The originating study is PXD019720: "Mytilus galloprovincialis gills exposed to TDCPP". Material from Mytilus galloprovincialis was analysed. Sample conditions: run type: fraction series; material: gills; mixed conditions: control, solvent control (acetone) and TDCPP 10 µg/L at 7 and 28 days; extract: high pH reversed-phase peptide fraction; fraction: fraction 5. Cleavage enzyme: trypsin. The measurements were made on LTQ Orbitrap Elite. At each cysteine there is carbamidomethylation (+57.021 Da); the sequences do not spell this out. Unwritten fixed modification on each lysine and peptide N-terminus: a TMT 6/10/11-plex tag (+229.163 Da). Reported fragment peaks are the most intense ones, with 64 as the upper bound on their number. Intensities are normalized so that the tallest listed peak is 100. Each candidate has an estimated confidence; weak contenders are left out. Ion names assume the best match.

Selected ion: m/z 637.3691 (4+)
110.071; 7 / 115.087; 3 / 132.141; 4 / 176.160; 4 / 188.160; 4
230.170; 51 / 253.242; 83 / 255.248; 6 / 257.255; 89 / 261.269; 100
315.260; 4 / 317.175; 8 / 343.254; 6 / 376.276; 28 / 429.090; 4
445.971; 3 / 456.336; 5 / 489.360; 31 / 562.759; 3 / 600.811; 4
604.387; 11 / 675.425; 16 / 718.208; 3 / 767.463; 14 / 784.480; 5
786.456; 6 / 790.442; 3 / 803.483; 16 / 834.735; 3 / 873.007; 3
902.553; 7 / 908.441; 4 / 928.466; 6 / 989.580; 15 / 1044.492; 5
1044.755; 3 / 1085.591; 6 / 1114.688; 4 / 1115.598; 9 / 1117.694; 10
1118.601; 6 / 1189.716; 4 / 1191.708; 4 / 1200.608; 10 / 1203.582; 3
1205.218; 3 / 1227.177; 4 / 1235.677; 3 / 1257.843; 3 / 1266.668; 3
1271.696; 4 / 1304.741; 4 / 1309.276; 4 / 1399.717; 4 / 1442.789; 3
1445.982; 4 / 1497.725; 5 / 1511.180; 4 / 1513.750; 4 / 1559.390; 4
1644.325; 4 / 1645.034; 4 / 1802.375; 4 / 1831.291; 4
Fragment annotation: 376.28 is y1 | 489.36 is y2 | 604.39 is y3 | 675.43 is y4 | 803.48 is y5 | 902.55 is y6 | 989.58 is y7 | 343.25 is b1 | 456.34 is b2 | 784.48 is b5 | 1085.59 is b7 | 1200.61 is b8 | 600.81 is b8++ | 786.46 is y5-NH3 | 767.46 is b5-NH3 | 315.26 is a1 | 230.17 is intact tag
Assignment: LIGRDWDDKSVQADIK, probability 99%
Chemical formula: C105[13C]12H191N26[15N]3O33; Calculated mass: 2545.4473 Da; Precursor mass error: +0.0 ppm; Bonds covered: 12 of 15; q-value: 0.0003; Precursor neutral mass: 2545.447 Da